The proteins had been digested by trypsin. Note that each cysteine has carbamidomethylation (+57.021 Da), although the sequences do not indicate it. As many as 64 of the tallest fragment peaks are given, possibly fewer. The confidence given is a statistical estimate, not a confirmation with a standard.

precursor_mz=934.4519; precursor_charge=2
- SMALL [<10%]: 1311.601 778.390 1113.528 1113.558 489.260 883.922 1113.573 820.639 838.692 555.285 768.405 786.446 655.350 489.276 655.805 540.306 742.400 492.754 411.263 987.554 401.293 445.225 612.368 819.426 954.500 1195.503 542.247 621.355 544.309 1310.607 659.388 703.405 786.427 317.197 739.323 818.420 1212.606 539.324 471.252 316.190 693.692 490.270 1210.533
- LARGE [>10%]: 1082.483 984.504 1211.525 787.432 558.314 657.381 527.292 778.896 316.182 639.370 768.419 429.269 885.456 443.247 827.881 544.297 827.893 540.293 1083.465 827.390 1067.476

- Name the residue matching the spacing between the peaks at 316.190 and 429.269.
  The peaks are 113.079 apart, matching leucine or isoleucine (L/I) with residue mass 113.084.

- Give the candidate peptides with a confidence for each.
  TITLEVEPS[+79.9663]DTIENVK
Confidence in the match: 0.98

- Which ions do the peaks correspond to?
  b3 at 316.190; b4-H2O at 411.263; b4 at 429.269; y4-H2O at 471.252; y4 at 489.260; y9-H3PO4^2 at 492.754; b5-H2O at 540.306; b5 at 558.314; b6-H2O at 639.370; y11^2 at 655.805; b6 at 657.381; y6 at 703.405; b7-H2O at 768.419; y14-H3PO4^2 at 778.390; b7 at 786.427; y7 at 818.420; y14^2 at 827.390; y14^2 iso1 at 827.893; y15^2 at 883.922; precursor-H3PO4^2 at 885.456; y9-H3PO4 at 984.504; y9 at 1082.483; y10-H3PO4 at 1113.528; y10 at 1211.525; y11-H3PO4 at 1212.606; y11 at 1310.607; y11 iso1 at 1311.601

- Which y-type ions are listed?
  y4, y6, y7, y9, y10, y11, y14 and y15.

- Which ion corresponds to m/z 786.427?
  Ion b7 is the peak at m/z 786.427: the first 7 residues (TITLEVE), charge 1+.

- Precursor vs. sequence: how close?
  The expected m/z is 934.4505, making the error +1.5 ppm.

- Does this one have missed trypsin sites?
  It has none.